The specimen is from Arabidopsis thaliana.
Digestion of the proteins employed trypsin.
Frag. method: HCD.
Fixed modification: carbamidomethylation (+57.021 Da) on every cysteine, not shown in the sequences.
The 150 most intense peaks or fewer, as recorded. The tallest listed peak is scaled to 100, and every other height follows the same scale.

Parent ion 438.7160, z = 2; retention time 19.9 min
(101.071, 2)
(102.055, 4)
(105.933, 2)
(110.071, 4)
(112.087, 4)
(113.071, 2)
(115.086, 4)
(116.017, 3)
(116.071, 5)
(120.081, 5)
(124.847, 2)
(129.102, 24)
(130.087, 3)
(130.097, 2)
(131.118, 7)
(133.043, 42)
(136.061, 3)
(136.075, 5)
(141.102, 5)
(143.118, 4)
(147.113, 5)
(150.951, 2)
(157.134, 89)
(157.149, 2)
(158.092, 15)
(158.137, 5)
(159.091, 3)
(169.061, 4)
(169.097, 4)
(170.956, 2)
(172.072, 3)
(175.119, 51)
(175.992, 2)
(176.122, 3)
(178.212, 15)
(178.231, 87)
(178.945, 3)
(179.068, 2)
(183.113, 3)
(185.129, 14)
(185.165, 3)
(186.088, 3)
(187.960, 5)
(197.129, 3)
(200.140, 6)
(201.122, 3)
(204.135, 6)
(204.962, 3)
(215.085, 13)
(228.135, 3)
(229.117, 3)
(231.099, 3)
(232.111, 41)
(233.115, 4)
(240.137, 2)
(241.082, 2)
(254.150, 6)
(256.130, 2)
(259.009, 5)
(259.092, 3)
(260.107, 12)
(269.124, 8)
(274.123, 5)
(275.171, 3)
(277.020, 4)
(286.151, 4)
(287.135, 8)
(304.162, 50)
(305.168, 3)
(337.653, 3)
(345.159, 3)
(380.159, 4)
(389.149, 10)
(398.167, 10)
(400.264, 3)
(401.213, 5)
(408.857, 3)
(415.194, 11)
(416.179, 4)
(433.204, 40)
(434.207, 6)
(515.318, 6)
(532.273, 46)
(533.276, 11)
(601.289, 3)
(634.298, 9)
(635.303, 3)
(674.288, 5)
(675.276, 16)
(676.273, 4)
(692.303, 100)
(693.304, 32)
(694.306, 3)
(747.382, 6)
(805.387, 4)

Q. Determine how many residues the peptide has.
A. The peptide has 7 residues.

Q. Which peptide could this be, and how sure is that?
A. ALCVEER (confidence 0.99)

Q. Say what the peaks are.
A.
  692.303 y5
  157.134 a2
  175.119 y1
  304.162 y2
  532.273 y4
  133.043 Imm-C(cam)
  232.111 internal-CV-CO
  433.204 y3
  693.304 y5 iso1
  675.276 y5-NH3
  158.092 y1-NH3
  185.129 b2
  260.107 internal-CV
  533.276 y4 iso1
  415.194 y3-H2O
  389.149 internal-CVE
  287.135 y2-NH3
  434.207 y3 iso1
  674.288 y5-H2O
  274.123 internal-LC
  158.137 a2 iso1
  102.055 Imm-E
  233.115 internal-CV-CO iso1
  805.387 y6
  676.273 y5-NH3 iso1
  112.087 Imm-R-NH3
  286.151 y2-H2O
  416.179 y3-NH3
  176.122 y1 iso1
  229.117 internal-VE
  337.653 y5-H2O²⁺
  231.099 internal-EE-CO
  305.168 y2 iso1
  694.306 y5 iso2
  201.122 internal-VE-CO
  345.159 b3
  259.092 internal-EE
  241.082 internal-EE-H2O

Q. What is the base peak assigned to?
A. Peak m/z 692.303 -> y5: the last 5 residues (CVEER), charge 1+.

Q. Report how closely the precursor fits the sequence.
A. Referenced to the computed m/z of 438.7158, the error is +0.4 ppm.